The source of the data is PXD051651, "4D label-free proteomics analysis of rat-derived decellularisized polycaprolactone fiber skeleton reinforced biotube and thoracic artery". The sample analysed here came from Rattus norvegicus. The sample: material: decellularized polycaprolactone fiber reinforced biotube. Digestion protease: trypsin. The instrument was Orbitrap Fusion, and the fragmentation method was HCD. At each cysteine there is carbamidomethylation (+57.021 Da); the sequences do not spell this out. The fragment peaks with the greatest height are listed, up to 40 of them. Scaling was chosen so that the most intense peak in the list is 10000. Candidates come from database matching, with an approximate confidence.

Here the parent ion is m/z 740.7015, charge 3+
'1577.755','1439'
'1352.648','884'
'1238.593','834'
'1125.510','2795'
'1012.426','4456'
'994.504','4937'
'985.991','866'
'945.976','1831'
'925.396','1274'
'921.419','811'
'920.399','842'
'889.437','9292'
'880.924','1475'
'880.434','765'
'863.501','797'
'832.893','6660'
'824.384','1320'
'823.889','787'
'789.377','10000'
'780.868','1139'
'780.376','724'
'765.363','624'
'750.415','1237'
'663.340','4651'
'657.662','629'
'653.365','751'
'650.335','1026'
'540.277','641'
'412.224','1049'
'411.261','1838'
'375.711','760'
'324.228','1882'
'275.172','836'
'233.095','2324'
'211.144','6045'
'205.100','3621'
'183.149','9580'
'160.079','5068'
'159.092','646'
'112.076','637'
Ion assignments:
- 183.149: internal-PI-CO
- 205.100: a2
- 211.144: internal-PI
- 233.095: b2
- 275.172: y2
- 324.228: internal-PIL
- 411.261: internal-PILS
- 650.335: y5
- 653.365: internal-PQNLLS
- 663.340: y17+++
- 765.363: y6
- 780.376: y13-H2O++
- 780.868: y13-NH3++
- 789.377: y13++
- 823.889: y14-H2O++
- 824.384: y14-NH3++
- 832.893: y14++
- 880.434: y15-H2O++
- 880.924: y15-NH3++
- 889.437: y15++
- 925.396: y7
- 945.976: y16++
- 985.991: y17-NH3++
- 994.504: y17++
- 1012.426: y8
- 1125.510: y9
- 1238.593: y10
- 1352.648: y11
- 1577.755: y13
Call: MTPILSPQNLLSCDTHHQK
P(correct): 99%
PTMs: only the fixed ones
Calculated monoisotopic mass: 2219.0827 Da
Intensity explained: 87%
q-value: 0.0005
Source protein: Tubulointerstitial nephritis antigen-like (Tinagl1, Q9EQT5)
Location: 249-267
Organism: Rattus norvegicus
Neutral mass: 2219.083 Da
Order taken from the database: M1-T2, P7-Q8, T15-H17, Q18-K19